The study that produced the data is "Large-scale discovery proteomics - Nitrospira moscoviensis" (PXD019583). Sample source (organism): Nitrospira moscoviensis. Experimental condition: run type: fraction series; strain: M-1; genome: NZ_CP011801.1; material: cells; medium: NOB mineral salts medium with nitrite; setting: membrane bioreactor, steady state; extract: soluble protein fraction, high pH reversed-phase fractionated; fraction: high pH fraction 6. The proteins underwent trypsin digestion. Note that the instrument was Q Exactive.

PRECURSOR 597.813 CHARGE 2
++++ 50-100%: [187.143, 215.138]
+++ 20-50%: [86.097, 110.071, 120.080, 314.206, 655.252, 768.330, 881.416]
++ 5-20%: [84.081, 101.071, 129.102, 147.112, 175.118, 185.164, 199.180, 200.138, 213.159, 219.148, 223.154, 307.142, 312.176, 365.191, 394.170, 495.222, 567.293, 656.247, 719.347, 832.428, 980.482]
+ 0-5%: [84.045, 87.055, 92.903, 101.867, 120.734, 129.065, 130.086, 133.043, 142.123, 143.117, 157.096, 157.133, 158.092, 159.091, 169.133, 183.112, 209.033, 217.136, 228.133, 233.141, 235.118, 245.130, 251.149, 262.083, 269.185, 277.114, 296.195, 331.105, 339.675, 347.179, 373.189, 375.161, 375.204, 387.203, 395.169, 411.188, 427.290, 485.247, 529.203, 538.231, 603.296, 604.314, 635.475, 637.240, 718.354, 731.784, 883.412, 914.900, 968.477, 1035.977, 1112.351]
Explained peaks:
- y1, 147.112
- y2, 307.142
- y3, 394.170
- y4, 495.222
- y5, 655.252
- y6, 768.330
- y7, 881.416
- y8, 980.482
- b2, 215.138
- b3, 314.206
- b4, 427.290
- y1-H2O, 129.102
- y1-NH3, 130.086
- y5-H2O, 637.240
- b3-H2O, 296.195
- a2, 187.143
- int(LV-CO), 185.164
- int(LV), 213.159
- int(C(cam)T), 262.083
- int(LIC(cam)), 387.203
- imm. K-NH3, 84.081
- imm. L/I, 86.097
- imm. C(cam), 133.043
Best hit: TLVLIC(cam)TSC(cam)K
ID confidence: 0.99
PTMs: carbamidomethylation on C6 and carbamidomethylation on C9; Elemental formula: C50H91N13O16S2; Intensity explained: 63%; Backbone bonds with an ion: 8 of 9; Species: Nitrospira moscoviensis; Neutral mass: 1193.611 Da; Residues whose order the peaks leave open: T1-L2